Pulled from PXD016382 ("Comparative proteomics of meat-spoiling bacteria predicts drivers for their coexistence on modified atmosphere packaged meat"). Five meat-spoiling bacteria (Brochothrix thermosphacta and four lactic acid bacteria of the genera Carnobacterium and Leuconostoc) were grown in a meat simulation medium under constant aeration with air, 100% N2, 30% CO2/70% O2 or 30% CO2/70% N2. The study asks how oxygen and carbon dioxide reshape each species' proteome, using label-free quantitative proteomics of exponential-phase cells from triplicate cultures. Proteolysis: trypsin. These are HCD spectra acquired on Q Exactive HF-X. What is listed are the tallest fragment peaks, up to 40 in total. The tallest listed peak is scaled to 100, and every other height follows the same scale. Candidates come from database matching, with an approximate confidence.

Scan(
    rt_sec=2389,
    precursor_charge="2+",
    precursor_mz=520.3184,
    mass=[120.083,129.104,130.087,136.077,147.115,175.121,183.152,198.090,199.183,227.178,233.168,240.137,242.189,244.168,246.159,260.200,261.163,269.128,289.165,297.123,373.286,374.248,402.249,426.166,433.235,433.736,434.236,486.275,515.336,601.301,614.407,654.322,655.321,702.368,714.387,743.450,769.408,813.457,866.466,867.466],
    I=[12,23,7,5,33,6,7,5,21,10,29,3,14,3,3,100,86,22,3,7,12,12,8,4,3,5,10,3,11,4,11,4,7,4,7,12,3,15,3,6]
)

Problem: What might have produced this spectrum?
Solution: IIVLDNQPK
Confidence: confident, 99%
Alternatives: none in contention

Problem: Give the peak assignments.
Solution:
y1: 147.115
y1-H2O: 129.104
a2: 199.183
y7: 813.457
b2: 227.178
y1-NH3: 130.087
y6: 714.387
y5: 601.301
y2: 244.168
y4: 486.275

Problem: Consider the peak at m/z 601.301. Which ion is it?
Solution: It is y5 at m/z 601.301: the last 5 residues (DNQPK), charge 1+.